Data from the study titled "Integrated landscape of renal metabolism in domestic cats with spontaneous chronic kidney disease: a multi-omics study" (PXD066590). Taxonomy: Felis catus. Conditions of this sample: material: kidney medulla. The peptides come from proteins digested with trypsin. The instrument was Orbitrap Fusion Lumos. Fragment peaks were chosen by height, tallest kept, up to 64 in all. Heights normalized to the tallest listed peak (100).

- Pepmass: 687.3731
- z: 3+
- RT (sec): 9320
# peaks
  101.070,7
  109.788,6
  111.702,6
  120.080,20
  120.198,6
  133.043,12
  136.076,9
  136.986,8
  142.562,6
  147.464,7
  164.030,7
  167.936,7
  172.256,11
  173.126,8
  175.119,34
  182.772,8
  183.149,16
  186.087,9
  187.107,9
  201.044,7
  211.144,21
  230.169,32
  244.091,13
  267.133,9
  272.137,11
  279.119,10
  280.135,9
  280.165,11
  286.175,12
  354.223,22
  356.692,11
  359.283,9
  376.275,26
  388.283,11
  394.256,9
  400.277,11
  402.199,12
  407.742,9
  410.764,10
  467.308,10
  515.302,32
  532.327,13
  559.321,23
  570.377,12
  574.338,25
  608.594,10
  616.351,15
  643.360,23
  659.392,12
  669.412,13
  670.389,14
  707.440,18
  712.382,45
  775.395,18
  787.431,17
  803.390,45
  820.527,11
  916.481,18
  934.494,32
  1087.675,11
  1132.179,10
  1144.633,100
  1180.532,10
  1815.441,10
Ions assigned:
101.070: Imm-Q
120.080: Imm-F
133.043: Imm-C(cam)
175.119: y1
230.169: cleaved tag
280.165: y5++
400.277: b2
515.302: b3
559.321: y5
643.360: b4
775.395: a5
787.431: y7
803.390: b5
916.481: b6
934.494: y8
1144.633: y10
Best candidate: (tmt)-GIDQC(cam)IPLFVEAALER
Conf.: almost certain, 99%
Precursor mass error: -0.0 ppm | Source protein: Importin N-terminal domain-containing protein (IPO7, A0ABI7Y290) | Protein positions: 753-768 | Taxon: Felis catus | Order not fixed by the main ion series: G1-I2, P7-L8, V10-E11, A12-E15